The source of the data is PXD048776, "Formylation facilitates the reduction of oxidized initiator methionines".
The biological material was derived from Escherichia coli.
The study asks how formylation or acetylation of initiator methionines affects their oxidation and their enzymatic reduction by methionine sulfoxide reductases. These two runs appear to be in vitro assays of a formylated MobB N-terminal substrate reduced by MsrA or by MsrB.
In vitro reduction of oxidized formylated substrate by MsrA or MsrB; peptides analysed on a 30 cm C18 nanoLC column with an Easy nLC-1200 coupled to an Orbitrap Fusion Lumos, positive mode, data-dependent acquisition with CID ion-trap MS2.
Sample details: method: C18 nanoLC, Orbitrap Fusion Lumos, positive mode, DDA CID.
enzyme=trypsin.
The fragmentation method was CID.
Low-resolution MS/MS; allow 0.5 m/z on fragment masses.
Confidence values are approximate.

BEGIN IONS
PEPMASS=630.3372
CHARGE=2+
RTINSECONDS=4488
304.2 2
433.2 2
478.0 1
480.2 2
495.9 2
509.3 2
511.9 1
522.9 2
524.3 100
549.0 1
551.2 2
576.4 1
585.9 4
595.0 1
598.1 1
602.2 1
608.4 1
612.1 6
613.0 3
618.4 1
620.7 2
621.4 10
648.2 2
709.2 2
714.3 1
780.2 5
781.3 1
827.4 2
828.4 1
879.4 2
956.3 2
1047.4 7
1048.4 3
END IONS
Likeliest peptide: VLPAVAM[Dioxidation]LEER, good
Mods: dioxidation on M7; Chemical formula: C54H94N14O18S; Calculated monoisotopic mass: 1258.6591 Da; Mass error: +0.6 ppm; Intensity explained: 76%; Cleavages seen: 4 of 10; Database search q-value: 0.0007; Precursor neutral mass: 1258.660 Da
Peak assignments: b5 (480.2), y9++ (524.3), b6 (551.2), p-H2O++ (621.4), y5 (709.2), y6 (780.2), y6 iso1 (781.3), b9 (956.3), y9 (1047.4), y9 iso1 (1048.4)